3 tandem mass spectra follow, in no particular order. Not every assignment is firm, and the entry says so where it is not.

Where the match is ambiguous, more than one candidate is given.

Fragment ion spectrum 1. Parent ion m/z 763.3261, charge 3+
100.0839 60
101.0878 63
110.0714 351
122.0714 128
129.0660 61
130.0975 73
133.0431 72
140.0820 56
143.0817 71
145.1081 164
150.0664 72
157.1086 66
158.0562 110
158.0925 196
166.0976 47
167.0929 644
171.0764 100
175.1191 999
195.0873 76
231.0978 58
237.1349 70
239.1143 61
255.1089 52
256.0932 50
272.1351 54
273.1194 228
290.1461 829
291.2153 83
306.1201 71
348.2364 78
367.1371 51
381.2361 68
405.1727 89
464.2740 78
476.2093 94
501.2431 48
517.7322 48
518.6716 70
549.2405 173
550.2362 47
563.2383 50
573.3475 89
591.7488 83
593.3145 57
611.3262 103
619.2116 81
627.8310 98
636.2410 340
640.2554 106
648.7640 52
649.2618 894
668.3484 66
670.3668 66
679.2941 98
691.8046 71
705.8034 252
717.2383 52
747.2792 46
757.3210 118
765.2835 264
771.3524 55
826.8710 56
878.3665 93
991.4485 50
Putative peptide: [+144.1021]-VHTEC[+57.0215]C[+57.0215]H[+57.0215]GDLLEC[+57.0215]ADDR, probability 75%
Ion assignments:
* 110.0714 = imm H
* 133.0431 = imm C(cam)
* 145.1081 = tag ion
* 157.1086 = y1-H2O
* 158.0925 = y1-NH3
* 175.1191 = y1
* 231.0978 = internal-TE
* 239.1143 = internal-HT
* 272.1351 = y2-H2O
* 273.1194 = y2-NH3
* 290.1461 = y2
* 367.1371 = internal-H[+57.0215]GD
* 381.2361 = b2
* 405.1727 = y3
* 464.2740 = b3-H2O
* 476.2093 = y4
* 563.2383 = b7^2
* 591.7488 = b8^2
* 593.3145 = b4-H2O
* 611.3262 = b4
* 619.2116 = y5-NH3
* 636.2410 = y5
* 640.2554 = b9-H2O^2
* 649.2618 = b9^2
* 679.2941 = y11^2
* 705.8034 = b10^2
* 747.2792 = y6-H2O
* 757.3210 = p-H2O^3
* 765.2835 = y6
* 771.3524 = b5
* 826.8710 = b12^2
* 878.3665 = y7
* 991.4485 = y8

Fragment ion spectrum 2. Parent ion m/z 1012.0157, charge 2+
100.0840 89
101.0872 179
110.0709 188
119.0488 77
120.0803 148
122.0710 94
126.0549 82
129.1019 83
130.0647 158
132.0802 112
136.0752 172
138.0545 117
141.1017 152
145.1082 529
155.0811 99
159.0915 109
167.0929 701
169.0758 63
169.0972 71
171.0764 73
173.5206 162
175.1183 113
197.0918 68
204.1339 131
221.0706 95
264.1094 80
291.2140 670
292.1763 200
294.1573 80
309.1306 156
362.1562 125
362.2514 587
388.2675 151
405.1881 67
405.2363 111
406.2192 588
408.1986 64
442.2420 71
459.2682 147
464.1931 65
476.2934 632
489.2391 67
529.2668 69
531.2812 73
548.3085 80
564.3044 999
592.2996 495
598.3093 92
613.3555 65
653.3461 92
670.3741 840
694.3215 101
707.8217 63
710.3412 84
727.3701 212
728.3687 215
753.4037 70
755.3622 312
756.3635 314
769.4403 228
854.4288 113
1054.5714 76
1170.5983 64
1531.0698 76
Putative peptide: [+144.1021]-FNWYVDGVEVH[+57.0215]NAK[+144.1021], probability 75%
Ion assignments:
* 110.0709 = imm H
* 120.0803 = imm F
* 136.0752 = imm Y
* 145.1082 = tag ion
* 159.0915 = imm W
* 291.2140 = y1
* 292.1763 = b1
* 294.1573 = internal-VH[+57.0215]
* 309.1306 = internal-H[+57.0215]N
* 362.2514 = y2
* 406.2192 = b2
* 408.1986 = internal-VH[+57.0215]N
* 459.2682 = y3-NH3
* 464.1931 = internal-NWY
* 476.2934 = y3
* 564.3044 = a3
* 592.2996 = b3
* 653.3461 = y4-NH3
* 670.3741 = y4
* 727.3701 = a4
* 755.3622 = b4
* 769.4403 = y5
* 854.4288 = b5
* 1054.5714 = y8

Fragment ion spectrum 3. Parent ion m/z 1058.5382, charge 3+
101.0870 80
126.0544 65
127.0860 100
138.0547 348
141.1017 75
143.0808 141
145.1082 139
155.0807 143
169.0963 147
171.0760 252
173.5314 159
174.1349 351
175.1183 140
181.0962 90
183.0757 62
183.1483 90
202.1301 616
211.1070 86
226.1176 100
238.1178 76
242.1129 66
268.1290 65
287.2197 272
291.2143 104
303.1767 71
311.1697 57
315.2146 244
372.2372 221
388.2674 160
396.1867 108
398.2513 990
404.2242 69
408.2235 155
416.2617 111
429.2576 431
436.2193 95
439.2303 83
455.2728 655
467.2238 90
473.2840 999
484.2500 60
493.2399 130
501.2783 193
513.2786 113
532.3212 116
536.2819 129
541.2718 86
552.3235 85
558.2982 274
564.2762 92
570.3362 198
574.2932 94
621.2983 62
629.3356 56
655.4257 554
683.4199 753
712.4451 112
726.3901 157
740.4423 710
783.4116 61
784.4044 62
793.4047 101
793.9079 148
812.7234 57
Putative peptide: [+144.1021]-GLTGPIGPP[+15.9949]GPAGAP[+15.9949]GDK[+144.1021]GESGP[+15.9949]SGPAGPTGAR, probability 55%
Ion assignments:
* 127.0860 = internal-GP-CO
* 141.1017 = internal-PA-CO
* 143.0808 = internal-P[+15.9949]G-CO
* 145.1082 = tag ion
* 155.0807 = internal-GP
* 169.0963 = internal-PA
* 171.0760 = internal-P[+15.9949]G
* 174.1349 = a1
* 175.1183 = y1
* 202.1301 = b1
* 211.1070 = internal-PP[+15.9949]
* 226.1176 = internal-GPA
* 242.1129 = internal-GAP[+15.9949]
* 268.1290 = internal-GPP[+15.9949]
* 287.2197 = a2
* 303.1767 = y3
* 315.2146 = b2
* 388.2674 = a3
* 396.1867 = internal-P[+15.9949]GPAG
* 398.2513 = b3-H2O
* 404.2242 = y4
* 416.2617 = b3
* 436.2193 = internal-PP[+15.9949]GPA
* 455.2728 = b4-H2O
* 467.2238 = internal-P[+15.9949]GPAGA
* 473.2840 = b4
* 484.2500 = y5-NH3
* 493.2399 = internal-PP[+15.9949]GPAG
* 501.2783 = y5
* 541.2718 = y6-NH3
* 552.3235 = b5-H2O
* 558.2982 = y6
* 564.2762 = y13^2
* 570.3362 = b5
* 574.2932 = internal-DK[+144.1021]GE
* 629.3356 = y7
* 655.4257 = a6
* 683.4199 = b6
* 712.4451 = a7
* 726.3901 = y8
* 740.4423 = b7
* 783.4116 = y9
* 784.4044 = y16-H2O^2
* 793.4047 = y16^2
* 793.9079 = y16^2 13C

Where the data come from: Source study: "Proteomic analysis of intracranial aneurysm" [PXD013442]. Organism: Homo sapiens. Digestion of the proteins employed trypsin. How were the spectra acquired? On LTQ Orbitrap, using HCD.